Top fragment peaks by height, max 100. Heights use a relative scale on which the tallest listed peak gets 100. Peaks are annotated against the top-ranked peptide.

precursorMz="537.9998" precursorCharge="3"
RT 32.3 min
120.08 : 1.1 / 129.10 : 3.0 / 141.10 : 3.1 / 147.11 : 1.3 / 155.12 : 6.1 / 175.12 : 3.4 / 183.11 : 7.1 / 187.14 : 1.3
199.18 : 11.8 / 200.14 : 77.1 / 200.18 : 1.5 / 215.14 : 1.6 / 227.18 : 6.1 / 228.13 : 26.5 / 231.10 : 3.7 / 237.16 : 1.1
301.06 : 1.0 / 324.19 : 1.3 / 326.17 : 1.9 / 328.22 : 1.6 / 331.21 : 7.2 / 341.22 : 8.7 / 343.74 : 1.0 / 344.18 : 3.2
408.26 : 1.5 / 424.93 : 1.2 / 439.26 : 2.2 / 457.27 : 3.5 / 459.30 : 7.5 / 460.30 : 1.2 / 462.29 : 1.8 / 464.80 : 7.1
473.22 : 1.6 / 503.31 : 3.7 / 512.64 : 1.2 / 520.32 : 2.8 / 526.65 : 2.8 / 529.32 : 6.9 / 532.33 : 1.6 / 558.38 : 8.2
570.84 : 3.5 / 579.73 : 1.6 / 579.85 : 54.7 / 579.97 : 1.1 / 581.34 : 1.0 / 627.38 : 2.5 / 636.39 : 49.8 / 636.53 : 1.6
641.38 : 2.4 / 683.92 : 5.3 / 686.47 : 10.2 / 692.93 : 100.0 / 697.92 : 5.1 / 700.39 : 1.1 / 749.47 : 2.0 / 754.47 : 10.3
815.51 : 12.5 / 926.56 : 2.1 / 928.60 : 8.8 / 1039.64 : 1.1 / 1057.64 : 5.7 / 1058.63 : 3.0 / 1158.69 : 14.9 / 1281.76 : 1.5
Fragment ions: 175.12: y1; 331.21: y3; 459.30: y4; 558.38: y5; 686.47: y6; 343.74: y6^2; 815.51: y7; 408.26: y7^2; 928.60: y8; 464.80: y8^2; 1057.64: y9; 529.32: y9^2; 1158.69: y10; 579.85: y10^2; 636.39: y11^2; 692.93: y12^2; 462.29: y12^3; 749.47: y13^2; 228.13: b2; 341.22: b3; 520.32: y9-18^2; 570.84: y10-18^2; 627.38: y11-18^2; 683.92: y12-18^2; 324.19: b3-17; 200.14: a2; 532.33: precursor-17^3; 187.14: int(IT-28); 199.18: int(IL-28); 215.14: int(IT); 227.18: int(IL); 231.10: int(TE); 326.17: int(ITE-18); 328.22: int(LIT); 344.18: int(ITE); 457.27: int(LITE); 473.22: int(TELE)
Candidates, best first:
1) NILITELEKVKGVR | 0.99
Formula: C72H130N20O21
Calculated mass: 1610.9719 Da
Precursor error: +3.5 ppm
Intensity explained: 87%
From protein: Aminotransferase (Celly_0582, F0RAM4)
Residues: 300-313
Taxon: Cellulophaga lytica
Neutral mass: 1610.978 Da

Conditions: Species in the dataset: Cellulophaga lytica and Pseudosulfitobacter pseudonitzschiae. Sample conditions: material: cells from agar colonies; medium: RMAR agar (1.2% agar). Proteins were subjected to digestion with trypsin. Instrument: Orbitrap Exploris 480 (fragmentation by HCD).